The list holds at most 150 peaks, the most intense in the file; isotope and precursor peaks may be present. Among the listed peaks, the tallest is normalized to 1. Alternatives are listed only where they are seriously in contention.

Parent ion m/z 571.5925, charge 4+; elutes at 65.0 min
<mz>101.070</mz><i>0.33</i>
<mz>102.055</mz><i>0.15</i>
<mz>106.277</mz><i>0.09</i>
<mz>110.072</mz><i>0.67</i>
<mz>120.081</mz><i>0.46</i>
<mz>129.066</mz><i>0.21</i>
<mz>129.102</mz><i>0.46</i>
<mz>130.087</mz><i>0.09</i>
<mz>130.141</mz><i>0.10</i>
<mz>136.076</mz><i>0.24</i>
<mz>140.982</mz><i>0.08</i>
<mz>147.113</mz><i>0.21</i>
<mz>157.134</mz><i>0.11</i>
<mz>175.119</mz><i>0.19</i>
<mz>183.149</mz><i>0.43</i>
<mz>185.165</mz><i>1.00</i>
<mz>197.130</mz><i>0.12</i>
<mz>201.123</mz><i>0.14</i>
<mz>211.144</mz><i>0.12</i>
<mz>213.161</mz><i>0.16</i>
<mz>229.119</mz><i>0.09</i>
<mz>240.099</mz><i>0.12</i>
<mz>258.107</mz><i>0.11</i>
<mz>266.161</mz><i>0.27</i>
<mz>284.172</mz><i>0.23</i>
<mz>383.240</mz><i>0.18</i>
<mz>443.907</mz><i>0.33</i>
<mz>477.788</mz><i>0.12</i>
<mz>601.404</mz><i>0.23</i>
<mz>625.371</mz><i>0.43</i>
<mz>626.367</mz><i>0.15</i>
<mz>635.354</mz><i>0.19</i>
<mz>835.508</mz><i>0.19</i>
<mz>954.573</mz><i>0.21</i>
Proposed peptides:
  IVEQLIRPTGLLDPILEVHK [probable]
Chemical formula: C105H179N27O29 | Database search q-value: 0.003 | Protein match: UvrABC system protein B (uvrB, A0A0B7GWA5) | Precursor neutral mass: 2282.341 Da
Matched peaks:
  101.070 imm(Q)
  102.055 imm(E)
  110.072 imm(H)
  129.102 y(1)-H2O
  130.087 y(1)-NH3
  147.113 y(1)
  185.165 a(2)
  213.161 b(2)
  266.161 y(2)-H2O
  284.172 y(2)
  383.240 y(3)
  625.371 y(5)
  835.508 y(7)

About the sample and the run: Sample conditions: material: cell pellet. The enzyme used for digestion was trypsin. The instrument in this experiment was Q Exactive.